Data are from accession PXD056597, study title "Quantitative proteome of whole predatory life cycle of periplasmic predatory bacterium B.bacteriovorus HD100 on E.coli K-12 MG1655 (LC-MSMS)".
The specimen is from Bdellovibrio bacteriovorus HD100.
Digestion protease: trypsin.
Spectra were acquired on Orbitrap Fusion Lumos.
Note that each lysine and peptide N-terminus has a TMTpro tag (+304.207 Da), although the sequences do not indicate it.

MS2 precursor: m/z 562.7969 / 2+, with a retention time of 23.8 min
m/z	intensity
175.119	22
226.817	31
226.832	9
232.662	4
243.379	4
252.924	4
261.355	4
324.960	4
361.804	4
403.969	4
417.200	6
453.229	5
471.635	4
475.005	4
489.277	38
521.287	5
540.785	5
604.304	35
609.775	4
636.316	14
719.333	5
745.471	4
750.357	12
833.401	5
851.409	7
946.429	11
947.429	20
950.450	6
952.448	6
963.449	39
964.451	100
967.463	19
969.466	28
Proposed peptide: TDDNTVR, probability 99%
Modified residues: only the fixed ones
Elemental formula: C39[13C]7H78N12[15N]2O18
Calculated monoisotopic mass: 1123.5794 Da
Explained intensity: 30%
Protein match: Uncharacterized protein (Bd1161, Q6MNS6)
Protein positions: 135-141
Order taken from the database: none
Annotated peaks: 489.28 y4, 604.30 y5, 175.12 y1, 636.32 b3, 750.36 b4, 851.41 b5, 833.40 b5-H2O, 521.29 b2, 719.33 y6